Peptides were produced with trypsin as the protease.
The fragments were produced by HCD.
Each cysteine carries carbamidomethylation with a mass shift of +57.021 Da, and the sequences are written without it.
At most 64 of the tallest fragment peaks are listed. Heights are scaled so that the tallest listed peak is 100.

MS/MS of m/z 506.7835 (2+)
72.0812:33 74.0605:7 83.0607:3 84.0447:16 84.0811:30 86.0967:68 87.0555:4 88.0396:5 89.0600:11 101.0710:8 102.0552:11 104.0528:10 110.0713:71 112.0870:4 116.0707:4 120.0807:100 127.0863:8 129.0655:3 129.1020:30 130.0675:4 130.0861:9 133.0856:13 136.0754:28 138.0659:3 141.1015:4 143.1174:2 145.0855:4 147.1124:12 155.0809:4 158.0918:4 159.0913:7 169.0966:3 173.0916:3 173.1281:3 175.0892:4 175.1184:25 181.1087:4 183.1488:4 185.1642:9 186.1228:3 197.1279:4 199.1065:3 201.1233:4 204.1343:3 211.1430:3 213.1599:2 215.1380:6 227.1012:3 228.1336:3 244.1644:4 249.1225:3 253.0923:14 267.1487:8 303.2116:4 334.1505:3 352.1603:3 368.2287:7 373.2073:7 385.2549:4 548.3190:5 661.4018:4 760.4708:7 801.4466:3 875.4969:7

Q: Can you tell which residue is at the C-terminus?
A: That is arginine (R).

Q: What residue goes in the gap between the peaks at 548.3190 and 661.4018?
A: Gap 113.0828: leucine or isoleucine (L/I), residue mass 113.0841.

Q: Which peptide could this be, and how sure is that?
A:
1. HDVLYPIR: very high

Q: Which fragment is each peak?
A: immonium H at 110.07, immonium L/I at 86.10, immonium V at 72.08, immonium Y at 136.08, y_1+ at 175.12, b_2+ at 253.09, int. VL-CO at 185.16, y_7+ at 875.50, y_6+ at 760.47, y_3-NH3+ at 368.23, immonium D at 88.04, y_4+ at 548.32, int. PI-CO at 183.15, immonium R-NH3 at 112.09, y_3+ at 385.25, y_1-NH3+ at 158.09, y_5+ at 661.40, b_3-H2O+ at 334.15, b_3+ at 352.16, int. PI at 211.14, int. VL at 213.16

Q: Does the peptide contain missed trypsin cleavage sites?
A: Count: 0.

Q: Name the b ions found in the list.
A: b2 and b3.